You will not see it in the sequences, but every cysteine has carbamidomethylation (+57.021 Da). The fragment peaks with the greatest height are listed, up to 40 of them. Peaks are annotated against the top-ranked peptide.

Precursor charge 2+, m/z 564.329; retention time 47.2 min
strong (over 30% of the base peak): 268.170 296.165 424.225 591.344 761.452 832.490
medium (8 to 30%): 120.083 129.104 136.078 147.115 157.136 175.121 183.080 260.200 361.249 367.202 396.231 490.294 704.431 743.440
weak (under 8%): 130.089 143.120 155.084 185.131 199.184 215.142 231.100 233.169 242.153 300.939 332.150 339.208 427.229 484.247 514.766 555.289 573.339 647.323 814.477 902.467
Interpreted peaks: 147.115 y_1 +K, 260.200 y_2 +L, 361.249 y_3 +T, 490.294 y_4 +E, 591.344 y_5 +T, 704.431 y_6 +L, 761.452 y_7 +G, 832.490 y_8 +A, 183.080 b_2 +(pyro)-EA, 296.165 b_3 +I, 367.202 b_4 +A, 424.225 b_5 +G, 129.104 y_1-H2O, 130.089 y_1-NH3, 743.440 y_7-H2O, 814.477 y_8-H2O, 155.084 a_2, 268.170 a_3, 339.208 a_4, 396.231 a_5, 157.136 int(AI-CO), 185.131 int(AI), 215.142 int(LT), 231.100 int(TE), 242.153 int(IAG), 332.150 int(TET)
Peptide: (pyro)-EAIAGLTETLK
Reliability: favoured, 75%
Other contenders: none close

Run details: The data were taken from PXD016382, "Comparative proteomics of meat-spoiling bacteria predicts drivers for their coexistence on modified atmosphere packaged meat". Experimental condition: material: bacterial cells; medium: meat simulation medium; time: exponential growth phase. Protein digestion was performed with trypsin. Run on Q Exactive HF-X, fragmented with HCD.